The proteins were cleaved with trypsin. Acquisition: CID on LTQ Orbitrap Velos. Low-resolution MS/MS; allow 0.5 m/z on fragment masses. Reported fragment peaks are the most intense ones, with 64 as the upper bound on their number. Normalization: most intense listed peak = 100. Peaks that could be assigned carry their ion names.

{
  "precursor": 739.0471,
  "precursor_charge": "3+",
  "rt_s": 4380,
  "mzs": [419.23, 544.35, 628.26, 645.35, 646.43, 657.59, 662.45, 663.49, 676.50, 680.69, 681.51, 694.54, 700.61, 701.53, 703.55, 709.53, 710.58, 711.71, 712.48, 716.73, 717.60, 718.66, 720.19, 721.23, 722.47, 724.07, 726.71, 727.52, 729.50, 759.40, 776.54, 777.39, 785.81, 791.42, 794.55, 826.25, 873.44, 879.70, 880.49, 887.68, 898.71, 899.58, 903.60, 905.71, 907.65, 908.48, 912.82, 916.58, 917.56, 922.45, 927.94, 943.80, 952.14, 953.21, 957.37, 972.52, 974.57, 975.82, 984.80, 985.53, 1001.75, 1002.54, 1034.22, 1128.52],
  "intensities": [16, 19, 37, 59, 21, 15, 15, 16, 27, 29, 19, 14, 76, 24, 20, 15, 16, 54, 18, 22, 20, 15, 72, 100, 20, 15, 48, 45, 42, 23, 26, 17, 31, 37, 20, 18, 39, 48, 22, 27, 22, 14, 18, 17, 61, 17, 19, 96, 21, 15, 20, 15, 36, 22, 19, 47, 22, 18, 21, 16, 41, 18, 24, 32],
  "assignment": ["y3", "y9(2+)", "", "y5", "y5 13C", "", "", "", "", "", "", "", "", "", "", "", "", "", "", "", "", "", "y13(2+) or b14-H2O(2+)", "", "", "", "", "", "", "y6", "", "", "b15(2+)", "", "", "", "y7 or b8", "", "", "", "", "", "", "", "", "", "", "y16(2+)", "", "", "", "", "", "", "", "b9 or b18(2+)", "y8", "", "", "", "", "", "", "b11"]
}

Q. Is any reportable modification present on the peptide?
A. No, none to report.

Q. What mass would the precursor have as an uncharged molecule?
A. It is 2214.119 Da, since (m/z − 1.00728) × 3 gives that value.

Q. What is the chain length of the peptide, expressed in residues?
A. 20 residues.

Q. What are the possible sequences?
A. GLNVYDNPVGVLTNNPEFPR (confidence 90%)

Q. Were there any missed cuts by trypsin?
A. The peptide contains none.

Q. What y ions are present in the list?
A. y3, y5, y6, y8, y9 and y16.

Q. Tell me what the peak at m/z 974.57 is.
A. The signal at m/z 974.57 is annotated y8: the last 8 residues (TNNPEFPR), charge 1+.